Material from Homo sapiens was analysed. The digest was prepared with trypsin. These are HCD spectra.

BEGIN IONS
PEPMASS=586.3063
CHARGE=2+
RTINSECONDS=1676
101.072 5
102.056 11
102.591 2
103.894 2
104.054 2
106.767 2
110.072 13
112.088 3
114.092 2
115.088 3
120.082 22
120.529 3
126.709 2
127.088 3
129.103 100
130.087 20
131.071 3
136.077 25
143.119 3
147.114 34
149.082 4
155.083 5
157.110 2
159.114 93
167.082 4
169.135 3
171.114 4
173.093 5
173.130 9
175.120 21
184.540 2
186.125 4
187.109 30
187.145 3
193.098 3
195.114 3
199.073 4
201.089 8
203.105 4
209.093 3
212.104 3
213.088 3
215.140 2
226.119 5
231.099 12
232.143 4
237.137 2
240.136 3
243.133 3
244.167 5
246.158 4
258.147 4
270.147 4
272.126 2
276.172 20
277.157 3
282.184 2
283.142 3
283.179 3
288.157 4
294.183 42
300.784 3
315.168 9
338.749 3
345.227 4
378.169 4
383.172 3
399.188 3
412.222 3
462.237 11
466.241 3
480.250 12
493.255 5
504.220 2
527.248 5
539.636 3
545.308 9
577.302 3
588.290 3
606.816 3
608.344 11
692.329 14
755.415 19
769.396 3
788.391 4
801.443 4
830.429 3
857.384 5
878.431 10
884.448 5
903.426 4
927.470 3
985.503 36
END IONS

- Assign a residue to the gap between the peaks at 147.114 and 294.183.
  Between the peaks lies a gap of 147.069, matching phenylalanine (F), for which the residue mass is 147.068.

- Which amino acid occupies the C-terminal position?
  Lysine, K.

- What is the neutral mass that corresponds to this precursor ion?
  1170.598 Da [(m/z − 1.00728) × 2].

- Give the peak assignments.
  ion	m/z
y1+ +K	147.114
y2+ +F	294.183
y4+ +AD	480.250
y5+ +K	608.344
y6+ +F	755.415
y7+ +E	884.448
y8+ +T	985.503
y8++	493.255
b2+ +SV	187.109
b3+ +T	288.157
b8+	878.431
y1-H2O+	129.103
y1-NH3+	130.087
y2-H2O+	276.172
y2-NH3+	277.157
y4-H2O+	462.237
b3-H2O+	270.147
b4-H2O+	399.188
a2+	159.114
parent-H2O++	577.302
internal TE-CO	203.105
internal TE-H2O	213.088
internal TE	231.099
internal KAD	315.168
internal TEF	378.169
immonium E	102.056
immonium F	120.082

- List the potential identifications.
  SVTEFKADFK
Estimated probability: 99%

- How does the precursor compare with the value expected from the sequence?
  Theoretical m/z 586.3033; mass error +5.1 ppm.

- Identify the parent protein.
  Bromodomain-containing protein 9 (BRD9, Q9H8M2), residues 197 to 206.

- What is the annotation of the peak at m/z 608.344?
  At m/z 608.344: y5+, corresponding to the last 5 residues (KADFK), charge 1+.